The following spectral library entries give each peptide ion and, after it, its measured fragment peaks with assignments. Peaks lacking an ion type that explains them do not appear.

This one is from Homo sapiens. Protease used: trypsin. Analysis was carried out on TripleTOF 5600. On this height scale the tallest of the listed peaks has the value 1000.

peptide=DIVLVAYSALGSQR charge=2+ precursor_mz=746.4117
BEGIN PEAKS
[185.16,131] IV-CO internal
[201.12,513] a2
[213.16,232] IV internal
[229.12,743] b2
[286.15,98] y2-NH3
[328.19,616] b3
[430.20,65] y4-NH3
[441.27,448] b4
[447.22,247] y4
[512.35,82] a5
[540.34,186] b5
[543.29,82] y5-NH3
[560.31,114] y5
[611.38,99] b6
[631.36,180] y6
[718.38,336] y7
[952.47,466] y9
[1051.56,1000] y10
END PEAKS
P(correct): 0.99

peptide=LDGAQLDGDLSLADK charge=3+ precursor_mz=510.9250
BEGIN PEAKS
[86.10,695] imm(L/I)
[147.11,129] y1
[201.12,236] a2
[229.12,302] b2
[244.09,156] DGA internal
[262.14,346] y2
[286.14,197] b3
[333.18,381] y3
[357.18,294] b4
[372.15,169] DGAQ internal
[446.26,250] y4
[485.24,305] b5
[533.29,1000] y5
[646.37,408] y6
[761.40,219] y7
[818.43,418] y8
[867.38,169] b9-H2O
[885.40,183] b9
[915.44,233] y9-H2O
[933.45,227] y9
END PEAKS
P(correct): 0.99